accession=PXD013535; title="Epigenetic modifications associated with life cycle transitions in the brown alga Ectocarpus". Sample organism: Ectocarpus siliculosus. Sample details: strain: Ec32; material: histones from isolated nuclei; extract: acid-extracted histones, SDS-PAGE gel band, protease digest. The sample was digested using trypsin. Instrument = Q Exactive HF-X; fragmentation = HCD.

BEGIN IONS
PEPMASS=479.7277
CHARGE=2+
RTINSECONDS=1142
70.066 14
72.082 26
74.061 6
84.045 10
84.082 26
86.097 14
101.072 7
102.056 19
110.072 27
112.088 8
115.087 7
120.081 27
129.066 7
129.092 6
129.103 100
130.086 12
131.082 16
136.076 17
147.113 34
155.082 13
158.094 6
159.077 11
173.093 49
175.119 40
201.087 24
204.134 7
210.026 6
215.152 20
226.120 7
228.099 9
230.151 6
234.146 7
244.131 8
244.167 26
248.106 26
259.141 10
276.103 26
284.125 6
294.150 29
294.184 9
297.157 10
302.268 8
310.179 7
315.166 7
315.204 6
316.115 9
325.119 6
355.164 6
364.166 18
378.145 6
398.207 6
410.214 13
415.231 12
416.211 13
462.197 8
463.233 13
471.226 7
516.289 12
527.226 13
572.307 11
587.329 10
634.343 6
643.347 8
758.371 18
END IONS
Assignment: AEDAGEAAPK [99%]
Formula: C39H63N11O17
Error: +0.5 ppm
Cleavages seen: 6 of 9
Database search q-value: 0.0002
Source protein: RNA helicase (Esi_0014_0190, D8LF19)
Position in protein: 86-95
Taxon: Ectocarpus siliculosus
Precursor neutral mass: 957.441 Da
Peaks accounted for: imm P (70.066), imm E-H2O (84.045), imm K-NH3 (84.082), imm E (102.056), y1-H2O (129.103), y1-NH3 (130.086), y1 (147.113), a2 (173.093), b2 (201.087), y2 (244.167), y3 (315.204), b3 (316.115), y6 (572.307), y7 (643.347), y8 (758.371)